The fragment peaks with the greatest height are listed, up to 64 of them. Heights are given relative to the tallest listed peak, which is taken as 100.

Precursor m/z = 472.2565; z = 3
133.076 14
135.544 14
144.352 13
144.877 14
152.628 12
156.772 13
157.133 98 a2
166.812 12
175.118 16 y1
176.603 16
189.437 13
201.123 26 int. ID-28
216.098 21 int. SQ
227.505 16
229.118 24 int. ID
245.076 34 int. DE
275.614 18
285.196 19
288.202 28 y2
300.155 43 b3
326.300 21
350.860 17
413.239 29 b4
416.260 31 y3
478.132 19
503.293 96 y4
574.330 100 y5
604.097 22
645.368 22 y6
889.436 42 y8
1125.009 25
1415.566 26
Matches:
* AIDLIDEAASQLR (very high)
Mods: none
Calculated monoisotopic mass: 1413.7464 Da
Cleavages seen: 9 of 12
Source protein: Chaperone protein ClpB (clpB, A0A2K8U632)
Location: 391-403
Species: Candidatus Thiodictyon
Precursor neutral mass: 1413.748 Da
Residues whose order the peaks leave open: A1-D3, D6-E7

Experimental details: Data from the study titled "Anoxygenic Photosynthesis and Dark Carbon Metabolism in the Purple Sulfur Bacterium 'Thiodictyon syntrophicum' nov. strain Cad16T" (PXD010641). The sample comes from Candidatus Thiodictyon syntrophicum str. Cad16. Sample details: strain: Cad16T; genome: GCA_002813775.1; material: cells from in situ dialysis bag culture; medium: autotrophic Pfennig's medium II; setting: Lake Cadagno chemocline, in situ. Proteins were proteolysed with trypsin. For these measurements the instrument was Q Exactive and fragmentation was done by HCD.